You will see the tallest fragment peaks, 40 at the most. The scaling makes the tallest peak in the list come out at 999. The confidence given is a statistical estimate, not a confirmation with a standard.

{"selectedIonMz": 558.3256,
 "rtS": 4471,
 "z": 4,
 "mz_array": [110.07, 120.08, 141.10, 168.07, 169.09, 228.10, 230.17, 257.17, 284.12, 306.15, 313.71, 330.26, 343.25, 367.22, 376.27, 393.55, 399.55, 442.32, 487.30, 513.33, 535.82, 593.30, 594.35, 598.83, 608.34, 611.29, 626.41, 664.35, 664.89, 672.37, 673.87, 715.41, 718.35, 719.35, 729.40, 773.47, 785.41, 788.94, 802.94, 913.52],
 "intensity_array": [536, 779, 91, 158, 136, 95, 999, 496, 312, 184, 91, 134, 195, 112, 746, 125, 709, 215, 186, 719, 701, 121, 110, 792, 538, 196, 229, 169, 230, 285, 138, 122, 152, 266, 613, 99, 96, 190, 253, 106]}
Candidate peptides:
#1 (tmt)-LVN(deam)N(deam)GEK(tmt)LEFLHK(tmt) (prob. 0.99)
Precursor error: -11.0 ppm
Share of listed intensity explained: 57%
Bonds covered: 9 of 12
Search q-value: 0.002
Protein match: Splicing factor 3B subunit 3 (Sf3b3, Q921M3)
Protein positions: 930-942
Organism: Mus musculus
Residues the ladder does not order: G5-K7
Assigned peaks:
110.07	immonium H
120.08	immonium F
230.17	tag ion
257.17	y2(2+)
313.71	y3(2+)
343.25	b1
376.27	y1
442.32	b2
513.33	y2
608.34	b7(2+)
626.41	y3
664.89	b8(2+)
672.37	b4
729.40	b9(2+)
773.47	y4
802.94	b10(2+)

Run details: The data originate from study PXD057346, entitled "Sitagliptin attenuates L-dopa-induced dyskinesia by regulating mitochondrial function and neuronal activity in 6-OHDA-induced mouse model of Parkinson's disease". The origin of the sample is Mus musculus. The study tests whether sitagliptin, an antidiabetic drug, reduces L-dopa-induced dyskinesia in a mouse model of Parkinson's disease made by unilateral 6-OHDA lesion. Lesioned mice received L-dopa with vehicle or with sitagliptin for 11 days, and striatal proteomes were compared by TMT 11-plex labelling with high-pH fractionation. Recorded for this sample: run type: fraction series; material: striatum; mixed conditions: vehicle + L-dopa and sitagliptin + L-dopa; fraction: fraction 05. The digesting enzyme was trypsin. MS/MS on Orbitrap Exploris 240, fragmentation by HCD.